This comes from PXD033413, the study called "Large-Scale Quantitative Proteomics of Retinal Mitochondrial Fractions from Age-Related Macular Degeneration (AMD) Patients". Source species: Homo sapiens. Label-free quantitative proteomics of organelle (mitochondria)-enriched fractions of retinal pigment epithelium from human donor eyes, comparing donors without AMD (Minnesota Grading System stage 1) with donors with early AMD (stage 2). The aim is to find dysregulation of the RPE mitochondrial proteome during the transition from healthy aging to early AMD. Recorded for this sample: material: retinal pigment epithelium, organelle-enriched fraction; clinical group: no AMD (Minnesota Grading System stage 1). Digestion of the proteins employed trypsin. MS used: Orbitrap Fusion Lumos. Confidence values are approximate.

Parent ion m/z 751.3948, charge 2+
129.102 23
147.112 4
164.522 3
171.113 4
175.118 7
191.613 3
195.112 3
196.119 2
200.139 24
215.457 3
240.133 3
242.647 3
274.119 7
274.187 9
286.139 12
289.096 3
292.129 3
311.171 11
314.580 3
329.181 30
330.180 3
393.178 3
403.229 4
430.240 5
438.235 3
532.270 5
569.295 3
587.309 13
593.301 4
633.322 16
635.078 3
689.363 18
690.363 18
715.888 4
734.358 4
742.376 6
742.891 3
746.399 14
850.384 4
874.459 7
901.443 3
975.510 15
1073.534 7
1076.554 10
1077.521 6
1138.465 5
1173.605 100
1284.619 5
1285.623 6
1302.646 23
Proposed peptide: AKEPTTQITEEVR
How sure: 99%
Lower-ranked matches: n/a
Chemical formula: C63H108N18O24 | Calculated monoisotopic mass: 1500.7784 Da | Matched intensity: 62% | Bond coverage: 11 of 12 | From protein: Inositol 1,4,5-trisphosphate-gated calcium channel ITPR1 (ITPR1, Q14643) | Protein positions: 1909-1921
Ions assigned: 1173.61: y10 | 329.18: b3 | 200.14: b2 | 1302.65: y11 | 633.32: y5 | 975.51: y8 | 746.40: y6 | 587.31: y10++ | 311.17: b3-H2O | 1076.55: y9 | 274.19: y2 | 874.46: y7 | 175.12: y1 | 1285.62: y11-NH3 | 532.27: y4 | 403.23: y3 | 742.89: p-NH3++